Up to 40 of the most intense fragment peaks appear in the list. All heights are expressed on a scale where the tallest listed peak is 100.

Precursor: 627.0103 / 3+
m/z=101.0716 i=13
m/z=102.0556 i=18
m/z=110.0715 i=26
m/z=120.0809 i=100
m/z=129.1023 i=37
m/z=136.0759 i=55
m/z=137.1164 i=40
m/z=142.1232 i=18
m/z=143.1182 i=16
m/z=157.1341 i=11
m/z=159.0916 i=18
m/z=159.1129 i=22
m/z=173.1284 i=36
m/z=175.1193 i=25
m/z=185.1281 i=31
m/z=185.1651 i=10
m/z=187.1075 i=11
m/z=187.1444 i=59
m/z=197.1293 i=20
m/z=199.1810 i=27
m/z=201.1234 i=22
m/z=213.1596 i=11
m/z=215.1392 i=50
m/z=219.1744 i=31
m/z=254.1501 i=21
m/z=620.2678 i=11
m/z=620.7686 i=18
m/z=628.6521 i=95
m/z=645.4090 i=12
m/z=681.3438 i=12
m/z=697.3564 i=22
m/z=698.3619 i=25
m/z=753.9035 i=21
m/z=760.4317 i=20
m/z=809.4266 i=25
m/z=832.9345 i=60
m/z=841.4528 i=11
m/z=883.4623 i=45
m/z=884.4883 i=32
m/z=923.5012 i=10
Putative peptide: LTGTIQN[+0.9840]DILKEFMVR
Confidence in the match: tentative, 55%
Close rivals: LTGTIQ[+0.9840]NDILKEFMVR (doubtful, 35%)
The fragments leave the site open.
Organism: Homo sapiens; Measured neutral mass: 1878.009 Da
Fragment assignments, assuming the first: 120.0809 (Imm-F), 832.9345 (y14++), 187.1444 (a2+), 215.1392 (b2+), 883.4623 (y15++), 175.1193 (y1+), 809.4266 (y6+), 697.3564 (y11++), 753.9035 (y12++), 254.1501 (b3-H2O+), 197.1293 (b2-H2O+), 102.0556 (Imm-E), 101.0716 (Imm-Q), 681.3438 (y5+)

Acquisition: Source organism: Homo sapiens. Experimental condition: material: prostate tissue, FFPE radical prostatectomy; extract: whole cell protein extract, FASP digest; method: super-SILAC spike-in, SAX fractionation, Q Exactive. Digestion enzyme: trypsin. Fragmentation used: HCD.